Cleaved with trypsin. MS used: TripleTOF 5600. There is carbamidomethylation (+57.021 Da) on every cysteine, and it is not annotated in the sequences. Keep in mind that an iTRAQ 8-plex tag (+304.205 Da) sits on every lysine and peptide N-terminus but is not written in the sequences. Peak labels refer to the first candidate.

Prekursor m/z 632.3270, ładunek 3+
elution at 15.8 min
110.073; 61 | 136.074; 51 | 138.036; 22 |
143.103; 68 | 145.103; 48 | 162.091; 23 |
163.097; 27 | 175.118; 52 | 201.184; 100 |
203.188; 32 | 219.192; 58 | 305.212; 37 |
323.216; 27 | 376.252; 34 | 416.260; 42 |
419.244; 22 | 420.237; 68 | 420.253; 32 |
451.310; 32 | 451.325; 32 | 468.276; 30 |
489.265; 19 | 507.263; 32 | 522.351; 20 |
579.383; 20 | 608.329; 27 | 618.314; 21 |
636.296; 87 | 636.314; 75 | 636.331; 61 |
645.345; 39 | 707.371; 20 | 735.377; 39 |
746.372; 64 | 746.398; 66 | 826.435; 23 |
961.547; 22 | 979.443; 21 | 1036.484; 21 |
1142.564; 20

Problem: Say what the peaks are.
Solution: y1 +R (175.12) | y3 +QL (416.26) | y6 +TND (746.37) | b1 +D (420.24) | b2 +S (507.26) | b3 +E (636.31) | b4 +V (735.38) | b6 +ED (979.44) | b7 +G (1036.48) | y10-H2O (1142.56) | b2-H2O (489.27) | b3-H2O (618.31) | a3 (608.33) | intact tag (305.21)

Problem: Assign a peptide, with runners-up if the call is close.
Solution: DSEVEDGLTNDQLR - near certain